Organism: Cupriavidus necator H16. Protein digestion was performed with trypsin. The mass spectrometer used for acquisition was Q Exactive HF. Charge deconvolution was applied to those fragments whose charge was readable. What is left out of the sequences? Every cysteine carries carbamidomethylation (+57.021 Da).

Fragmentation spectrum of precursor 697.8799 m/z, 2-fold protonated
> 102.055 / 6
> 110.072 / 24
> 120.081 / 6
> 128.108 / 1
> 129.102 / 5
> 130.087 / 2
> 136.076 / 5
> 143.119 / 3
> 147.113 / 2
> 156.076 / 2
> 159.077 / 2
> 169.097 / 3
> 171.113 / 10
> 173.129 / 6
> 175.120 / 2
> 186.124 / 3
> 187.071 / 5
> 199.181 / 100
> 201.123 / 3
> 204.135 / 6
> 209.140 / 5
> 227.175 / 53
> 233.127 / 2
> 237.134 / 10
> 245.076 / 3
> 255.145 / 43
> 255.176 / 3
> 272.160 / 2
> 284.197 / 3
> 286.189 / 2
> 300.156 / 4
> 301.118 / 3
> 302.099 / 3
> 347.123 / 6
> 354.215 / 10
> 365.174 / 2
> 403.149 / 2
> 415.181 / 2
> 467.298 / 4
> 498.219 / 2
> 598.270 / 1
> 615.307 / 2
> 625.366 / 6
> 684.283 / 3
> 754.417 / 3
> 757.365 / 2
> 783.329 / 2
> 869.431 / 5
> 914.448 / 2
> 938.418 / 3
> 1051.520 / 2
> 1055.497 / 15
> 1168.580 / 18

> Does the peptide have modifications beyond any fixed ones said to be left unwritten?
Negative.

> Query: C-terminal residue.
Residue: valine (V).

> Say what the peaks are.
- y2+, 255.15
- y3+, 354.22
- y4+, 467.30
- y6+, 625.37
- y7+, 754.42
- y8+, 869.43
- y10+, 1055.50
- y11+, 1168.58
- b2+, 227.18
- y2-H2O+, 237.13
- a2+, 199.18
- LG-CO internal, 143.12
- GT internal, 159.08
- LG internal, 171.11
- GE internal, 187.07
- ED internal, 245.08
- GTL internal, 272.16
- ILG internal, 284.20
- LGE internal, 300.16
- GED internal, 302.10
- LGED internal, 415.18
- immonium E, 102.06
- immonium H, 110.07

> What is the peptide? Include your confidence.
- IILGEDEGTLVHV (99%)